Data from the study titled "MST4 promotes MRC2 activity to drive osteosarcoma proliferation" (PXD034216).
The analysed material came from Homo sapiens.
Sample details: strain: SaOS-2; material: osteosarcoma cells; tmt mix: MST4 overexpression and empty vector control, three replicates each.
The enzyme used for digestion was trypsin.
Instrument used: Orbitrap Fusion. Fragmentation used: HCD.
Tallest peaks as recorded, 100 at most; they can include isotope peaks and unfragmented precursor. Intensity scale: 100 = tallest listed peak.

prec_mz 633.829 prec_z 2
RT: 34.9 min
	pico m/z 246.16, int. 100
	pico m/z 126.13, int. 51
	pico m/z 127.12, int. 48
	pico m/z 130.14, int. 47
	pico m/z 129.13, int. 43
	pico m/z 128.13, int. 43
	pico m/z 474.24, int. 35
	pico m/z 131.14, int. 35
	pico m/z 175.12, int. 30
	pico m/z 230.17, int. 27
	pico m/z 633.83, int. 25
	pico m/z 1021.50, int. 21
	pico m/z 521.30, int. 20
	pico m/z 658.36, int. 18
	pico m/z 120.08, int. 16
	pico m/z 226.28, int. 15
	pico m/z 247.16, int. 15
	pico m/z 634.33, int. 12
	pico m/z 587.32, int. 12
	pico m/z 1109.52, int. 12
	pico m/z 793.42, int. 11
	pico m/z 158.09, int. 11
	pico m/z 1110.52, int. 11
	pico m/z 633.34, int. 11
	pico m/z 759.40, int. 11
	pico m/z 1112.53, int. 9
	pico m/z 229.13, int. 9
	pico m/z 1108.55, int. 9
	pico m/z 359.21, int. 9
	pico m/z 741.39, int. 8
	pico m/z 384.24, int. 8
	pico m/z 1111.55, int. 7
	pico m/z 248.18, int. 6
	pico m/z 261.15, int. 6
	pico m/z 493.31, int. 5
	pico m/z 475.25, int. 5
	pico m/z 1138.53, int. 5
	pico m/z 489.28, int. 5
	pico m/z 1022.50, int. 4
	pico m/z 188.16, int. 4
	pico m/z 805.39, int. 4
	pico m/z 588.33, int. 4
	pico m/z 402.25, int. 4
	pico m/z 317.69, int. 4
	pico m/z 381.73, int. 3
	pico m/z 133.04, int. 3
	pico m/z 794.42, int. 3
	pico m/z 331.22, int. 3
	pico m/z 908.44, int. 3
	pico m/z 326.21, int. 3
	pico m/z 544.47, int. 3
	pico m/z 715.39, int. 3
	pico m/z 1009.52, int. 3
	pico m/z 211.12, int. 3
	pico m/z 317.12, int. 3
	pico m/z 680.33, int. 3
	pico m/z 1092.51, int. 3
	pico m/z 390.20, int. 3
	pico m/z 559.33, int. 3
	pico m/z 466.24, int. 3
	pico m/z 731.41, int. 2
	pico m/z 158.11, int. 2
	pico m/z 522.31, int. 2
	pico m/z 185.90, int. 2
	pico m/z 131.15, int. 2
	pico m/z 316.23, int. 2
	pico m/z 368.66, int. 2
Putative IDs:
* (+229.16)-EDIATFDAR [0.99]
Calculated monoisotopic mass: 1265.6455 Da
Share of listed intensity explained: 78%
Backbone bonds with an ion: 7 of 8
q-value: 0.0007
Source protein: Cytoplasmic dynein 2 heavy chain 1 (DYNC2H1, Q8NCM8)
Taxon: Homo sapiens
Observed mass: 1265.643 Da
Annotation: 175.12 [y1], 246.16 [y2], 680.33 [y6], 793.42 [y7], 908.44 [y8], 359.21 [b1], 474.24 [b2], 587.32 [b3], 658.36 [b4], 759.40 [b5], 1021.50 [b7], 158.09 [y1-NH3], 229.13 [y2-NH3], 741.39 [b5-H2O], 331.22 [a1], 559.33 [a3], 731.41 [a5], 633.83 [precursor²⁺], 120.08 [F immonium], 230.17 [intact tag], 126.13 [reporter], 127.12 [reporter], 128.13 [reporter], 129.13 [reporter], 130.14 [reporter], 131.14 [reporter], 131.15 [reporter], 247.16 [y2 iso1], 475.25 [b2 iso1], 634.33 [precursor²⁺ iso1], 794.42 [y7 iso1], 1022.50 [b7 iso1]